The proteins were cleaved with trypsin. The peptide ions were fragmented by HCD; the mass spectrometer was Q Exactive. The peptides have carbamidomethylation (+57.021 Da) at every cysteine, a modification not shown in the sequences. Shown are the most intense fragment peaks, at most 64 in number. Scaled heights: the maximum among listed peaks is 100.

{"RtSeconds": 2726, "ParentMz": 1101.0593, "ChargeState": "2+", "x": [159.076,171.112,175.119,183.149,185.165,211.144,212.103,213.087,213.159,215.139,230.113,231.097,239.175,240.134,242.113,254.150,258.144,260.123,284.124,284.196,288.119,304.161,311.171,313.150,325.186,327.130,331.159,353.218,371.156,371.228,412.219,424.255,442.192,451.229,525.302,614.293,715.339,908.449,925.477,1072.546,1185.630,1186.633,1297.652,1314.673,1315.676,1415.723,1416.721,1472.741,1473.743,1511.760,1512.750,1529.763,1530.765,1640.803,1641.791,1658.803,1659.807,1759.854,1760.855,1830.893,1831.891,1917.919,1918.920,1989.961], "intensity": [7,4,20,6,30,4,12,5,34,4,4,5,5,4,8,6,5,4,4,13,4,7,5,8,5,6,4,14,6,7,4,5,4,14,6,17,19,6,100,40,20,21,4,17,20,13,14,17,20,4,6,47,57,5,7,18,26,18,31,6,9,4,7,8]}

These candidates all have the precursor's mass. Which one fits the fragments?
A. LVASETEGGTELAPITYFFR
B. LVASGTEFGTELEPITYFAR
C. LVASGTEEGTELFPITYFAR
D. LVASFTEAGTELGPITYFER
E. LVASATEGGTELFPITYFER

E fits best.

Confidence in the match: secure
Annotated peaks: y(7)+ (925.477) | y(13)+ iso1 (1530.765) | y(13)+ (1529.763) | y(8)+ (1072.546) | b(2)+ (213.159) | y(15)+ iso1 (1760.855) | a(2)+ (185.165) | y(14)+ iso1 (1659.807) | y(9)+ iso1 (1186.633) | y(12)+ iso1 (1473.743) | y(9)+ (1185.630) | y(1)+ (175.119) | y(10)+ iso1 (1315.676) | y(5)+ (715.339) | y(14)+ (1658.803) | y(15)+ (1759.854) | y(10)+ (1314.673) | y(4)+ (614.293) | y(12)+ (1472.741) | y(3)+ (451.229) | b(4)-H2O+ (353.218) | y(11)+ iso1 (1416.721) | b(3)+ (284.196) | y(11)+ (1415.723) | int. ASA-H2O (212.103) | y(16)+ iso1 (1831.891) | int. SAT-H2O (242.113) | b(4)+ (371.228) | y(2)+ (304.161) | y(17)+ iso1 (1918.920) | y(14)-NH3+ (1641.791) | int. AS (159.076) | y(7)-NH3+ (908.449) | b(6)-H2O+ (525.302) | int. PI-CO (183.149) | y(13)-H2O+ iso1 (1512.750) | y(16)+ (1830.893) | int. TE-H2O (213.087) | b(5)-H2O+ (424.255) | y(14)-H2O+ (1640.803) | int. TE (231.097) | int. VAS (258.144) | int. ASA (230.113) | int. VA (171.112) | int. VAS-H2O (240.134) | y(13)-H2O+ (1511.760) | int. PI (211.144) | int. ASAT (331.159) | int. TEG (288.119) | int. IT (215.139) | y(17)+ (1917.919) | int. SAT (260.123) | y(10)-NH3+ (1297.652)